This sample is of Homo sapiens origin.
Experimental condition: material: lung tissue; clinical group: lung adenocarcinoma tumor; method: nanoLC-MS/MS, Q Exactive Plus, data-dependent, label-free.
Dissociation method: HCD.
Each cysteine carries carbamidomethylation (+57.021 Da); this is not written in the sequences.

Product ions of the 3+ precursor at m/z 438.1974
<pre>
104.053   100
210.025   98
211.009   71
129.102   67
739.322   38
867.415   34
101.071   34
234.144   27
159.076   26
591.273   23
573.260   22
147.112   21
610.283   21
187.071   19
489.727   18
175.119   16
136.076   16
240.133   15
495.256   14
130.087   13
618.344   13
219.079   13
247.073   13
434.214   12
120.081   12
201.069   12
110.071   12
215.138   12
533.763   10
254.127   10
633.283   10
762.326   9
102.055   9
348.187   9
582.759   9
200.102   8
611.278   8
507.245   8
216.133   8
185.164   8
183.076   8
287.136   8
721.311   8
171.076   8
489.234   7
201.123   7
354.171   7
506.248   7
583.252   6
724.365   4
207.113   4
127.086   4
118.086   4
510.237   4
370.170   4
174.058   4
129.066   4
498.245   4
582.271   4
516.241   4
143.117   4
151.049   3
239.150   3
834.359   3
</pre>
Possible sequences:
  MDAQKEDFNSK [firm]
Theoretical neutral mass: 1311.5765 Da | Explained intensity: 57% | Bonds covered: 10 of 10 | From protein: Laminin subunit beta-2 (LAMB2, P55268) | Protein's organism: Homo sapiens | Order not fixed by the main ion series: none
Identified fragments:
<pre>
104.053   100 imm. M
210.025   98 ?
211.009   71 ?
129.102   67 y1-H2O+
739.322   38 y6+
867.415   34 y7+
101.071   34 imm. Q
234.144   27 y2+
159.076   26 internal DA-CO
591.273   23 y10++
573.260   22 ?
147.112   21 y1+
610.283   21 y5+
187.071   19 internal DA
489.727   18 y8-NH3++
175.119   16 ?
136.076   16 ?
240.133   15 ?
495.256   14 y4+
130.087   13 y1-NH3+
618.344   13 ?
219.079   13 a2+
247.073   13 b2+
434.214   12 y7++
120.081   12 imm. F
201.069   12 ?
110.071   12 ?
215.138   12 ?
533.763   10 y9++
254.127   10 ?
633.283   10 ?
762.326   9 ?
102.055   9 imm. E
348.187   9 y3+
582.759   9 y10-NH3++
200.102   8 internal AQ
611.278   8 ?
507.245   8 ?
216.133   8 y2-H2O+
185.164   8 ?
183.076   8 ?
287.136   8 ?
721.311   8 y6-H2O+
171.076   8 ?
489.234   7 y8-H2O++
201.123   7 ?
354.171   7 ?
506.248   7 ?
583.252   6 ?
724.365   4 ?
207.113   4 ?
127.086   4 ?
118.086   4 ?
510.237   4 ?
370.170   4 y6++
174.058   4 ?
129.066   4 ?
498.245   4 y8++
582.271   4 y10-H2O++
516.241   4 ?
143.117   4 ?
151.049   3 ?
239.150   3 ?
834.359   3 ?
</pre>